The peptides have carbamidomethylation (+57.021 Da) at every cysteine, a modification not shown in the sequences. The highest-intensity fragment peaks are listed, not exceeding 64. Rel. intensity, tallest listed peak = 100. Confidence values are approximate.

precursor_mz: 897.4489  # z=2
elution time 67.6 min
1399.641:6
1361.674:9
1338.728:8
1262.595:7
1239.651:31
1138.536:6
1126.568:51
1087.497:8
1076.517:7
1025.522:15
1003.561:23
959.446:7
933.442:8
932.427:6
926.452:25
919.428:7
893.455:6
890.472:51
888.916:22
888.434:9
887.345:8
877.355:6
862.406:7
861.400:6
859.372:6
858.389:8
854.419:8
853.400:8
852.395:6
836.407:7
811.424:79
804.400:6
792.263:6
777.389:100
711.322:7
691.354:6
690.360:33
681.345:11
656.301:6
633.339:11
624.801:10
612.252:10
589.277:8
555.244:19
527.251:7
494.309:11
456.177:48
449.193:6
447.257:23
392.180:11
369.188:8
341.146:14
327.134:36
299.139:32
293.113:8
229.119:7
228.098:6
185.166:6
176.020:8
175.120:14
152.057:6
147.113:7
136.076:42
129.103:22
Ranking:
1. YYEVITVDPSHMAIR 0.99
Bond coverage: 8 of 14
Organism: Ectocarpus siliculosus
Order taken from the database: P9-I14
Peak assignments:
136.076	Y immonium
175.120	y1
229.119	internal EV
293.113	internal YE
299.139	a2
327.134	b2
392.180	internal YEV
456.177	b3
527.251	a4
555.244	b4
811.424	y7
926.452	y8
1025.522	y9
1126.568	y10
1239.651	y11
1338.728	y12

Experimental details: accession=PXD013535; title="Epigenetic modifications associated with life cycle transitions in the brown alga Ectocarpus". Biological source: Ectocarpus siliculosus. Recorded for this sample: strain: Ec32; material: histones from isolated nuclei; extract: acid-extracted histones, SDS-PAGE gel band, protease digest. Peptides were produced with trypsin as the protease. Spectra from Q Exactive HF-X, fragmentation method HCD.